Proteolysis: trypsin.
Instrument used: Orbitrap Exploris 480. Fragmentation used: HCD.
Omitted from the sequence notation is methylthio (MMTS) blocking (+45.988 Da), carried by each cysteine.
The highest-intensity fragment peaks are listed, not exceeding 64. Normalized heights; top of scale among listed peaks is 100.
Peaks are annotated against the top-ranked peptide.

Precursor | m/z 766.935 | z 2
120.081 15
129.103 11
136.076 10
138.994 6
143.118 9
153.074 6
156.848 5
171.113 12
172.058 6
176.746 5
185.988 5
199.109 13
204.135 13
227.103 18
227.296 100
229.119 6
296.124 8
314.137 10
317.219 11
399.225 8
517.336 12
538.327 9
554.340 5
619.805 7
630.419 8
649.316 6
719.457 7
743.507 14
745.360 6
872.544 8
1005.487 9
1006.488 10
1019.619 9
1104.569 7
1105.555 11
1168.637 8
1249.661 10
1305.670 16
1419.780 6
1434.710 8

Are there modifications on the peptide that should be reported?
No reportable modification.

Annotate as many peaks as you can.
120.081 imm. F, 129.103 y1-H2O, 143.118 a2, 171.113 b2, 204.135 y2, 317.219 y3, 399.225 b4, 517.336 y5, 630.419 y6, 743.507 y7, 872.544 y8, 1019.619 y9, 1249.661 y11, 1419.780 y13

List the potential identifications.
{"IGIDDFELLTVIGK": "99%"}

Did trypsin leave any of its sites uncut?
No, none.

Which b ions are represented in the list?
b2 and b4.